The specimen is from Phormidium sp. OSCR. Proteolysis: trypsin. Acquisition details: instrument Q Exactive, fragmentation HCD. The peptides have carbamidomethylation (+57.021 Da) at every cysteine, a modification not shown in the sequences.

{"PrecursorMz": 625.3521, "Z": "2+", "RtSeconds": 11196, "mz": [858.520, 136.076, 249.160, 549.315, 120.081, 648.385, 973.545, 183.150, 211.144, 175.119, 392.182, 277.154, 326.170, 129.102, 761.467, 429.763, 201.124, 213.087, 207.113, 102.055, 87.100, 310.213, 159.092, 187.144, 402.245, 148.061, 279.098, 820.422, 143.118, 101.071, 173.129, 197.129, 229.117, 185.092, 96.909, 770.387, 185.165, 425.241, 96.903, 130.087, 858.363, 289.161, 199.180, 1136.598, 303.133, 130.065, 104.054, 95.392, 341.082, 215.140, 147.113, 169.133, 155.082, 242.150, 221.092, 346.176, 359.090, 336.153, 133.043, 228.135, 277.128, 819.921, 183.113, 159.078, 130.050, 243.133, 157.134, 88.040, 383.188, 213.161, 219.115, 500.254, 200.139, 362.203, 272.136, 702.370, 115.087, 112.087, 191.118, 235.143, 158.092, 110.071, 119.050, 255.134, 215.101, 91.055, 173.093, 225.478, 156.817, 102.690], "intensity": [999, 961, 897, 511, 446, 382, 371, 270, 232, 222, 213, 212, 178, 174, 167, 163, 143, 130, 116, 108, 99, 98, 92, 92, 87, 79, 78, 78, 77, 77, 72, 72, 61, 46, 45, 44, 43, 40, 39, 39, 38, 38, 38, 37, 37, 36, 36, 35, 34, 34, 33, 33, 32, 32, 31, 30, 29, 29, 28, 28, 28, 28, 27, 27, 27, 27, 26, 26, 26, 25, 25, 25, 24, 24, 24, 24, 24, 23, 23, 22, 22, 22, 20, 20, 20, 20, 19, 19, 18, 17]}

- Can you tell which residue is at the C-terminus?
  Arginine, written R.

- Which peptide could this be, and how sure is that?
  * LYDPLVFLNR	99%

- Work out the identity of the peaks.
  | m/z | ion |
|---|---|
| 858.520 | y7+ |
| 136.076 | immonium Y |
| 249.160 | a2+ |
| 549.315 | y4+ |
| 120.081 | immonium F |
| 648.385 | y5+ |
| 973.545 | y8+ |
| 183.150 | int PL-CO |
| 211.144 | int PL |
| 175.119 | y1+ |
| 392.182 | b3+ |
| 277.154 | b2+ |
| 326.170 | int DPL |
| 761.467 | y6+ |
| 429.763 | y7++ |
| 213.087 | int DP |
| 310.213 | int PLV |
| 402.245 | y3+ |
| 279.098 | int YD |
| 185.092 | int DP-CO |
| 185.165 | int LV-CO |
| 425.241 | int DPLV |
| 289.161 | y2+ |
| 1136.598 | y9+ |
| 228.135 | int LN |
| 88.040 | immonium D |
| 213.161 | int LV |
| 200.139 | int LN-CO |
| 272.136 | y2-NH3+ |
| 112.087 | immonium R-NH3 |
| 158.092 | y1-NH3+ |

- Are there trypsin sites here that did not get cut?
  Missed sites: 0.

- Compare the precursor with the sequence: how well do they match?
  +2.4 ppm, based on a calculated m/z of 625.3506.

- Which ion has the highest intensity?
  The peak at m/z 858.520 comes from y7+, that is, the last 7 residues (PLVFLNR), charge 1+.